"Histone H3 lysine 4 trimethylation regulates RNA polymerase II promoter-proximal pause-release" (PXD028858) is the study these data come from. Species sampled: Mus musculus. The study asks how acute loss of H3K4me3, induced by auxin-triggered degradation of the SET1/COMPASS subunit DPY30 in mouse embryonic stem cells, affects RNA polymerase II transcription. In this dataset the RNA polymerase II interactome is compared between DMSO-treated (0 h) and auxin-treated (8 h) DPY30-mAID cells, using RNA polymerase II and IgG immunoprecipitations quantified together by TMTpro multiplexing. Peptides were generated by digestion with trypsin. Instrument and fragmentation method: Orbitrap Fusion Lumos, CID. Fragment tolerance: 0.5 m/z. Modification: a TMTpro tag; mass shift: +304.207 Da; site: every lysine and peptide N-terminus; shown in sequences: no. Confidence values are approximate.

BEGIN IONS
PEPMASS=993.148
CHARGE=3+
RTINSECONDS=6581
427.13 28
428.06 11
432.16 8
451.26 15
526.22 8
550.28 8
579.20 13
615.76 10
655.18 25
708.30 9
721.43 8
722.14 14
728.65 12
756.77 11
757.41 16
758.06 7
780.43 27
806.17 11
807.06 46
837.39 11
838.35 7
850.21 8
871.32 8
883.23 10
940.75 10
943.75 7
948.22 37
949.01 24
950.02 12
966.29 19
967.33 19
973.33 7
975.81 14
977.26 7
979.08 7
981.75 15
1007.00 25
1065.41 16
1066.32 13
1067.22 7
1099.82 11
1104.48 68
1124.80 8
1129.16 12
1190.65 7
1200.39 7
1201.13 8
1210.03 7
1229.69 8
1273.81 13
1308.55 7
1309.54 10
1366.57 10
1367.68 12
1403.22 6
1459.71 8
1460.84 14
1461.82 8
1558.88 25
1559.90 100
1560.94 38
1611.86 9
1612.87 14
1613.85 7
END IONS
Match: LLEEM[Oxidation]DQEFGVSTLVEEEFEQR (prob. 0.90)
Modifications: oxidation on M5; Protein match: U4/U6.U5 tri-snRNP-associated protein 1 (Sart1, Q9Z315); Protein positions: 223-244
What each peak is:
432.16 → y3
579.20 → y4
708.30 → y5
806.17 → b11(2+)
837.39 → y6
838.35 → y6 13C
850.21 → b12(2+)
948.22 → b14-18(2+)
966.29 → y7
1007.00 → b15(2+)
1065.41 → y8
1066.32 → y8 13C
1200.39 → b18(2+)
1273.81 → b19(2+)
1308.55 → b8
1366.57 → y11
1611.86 → b11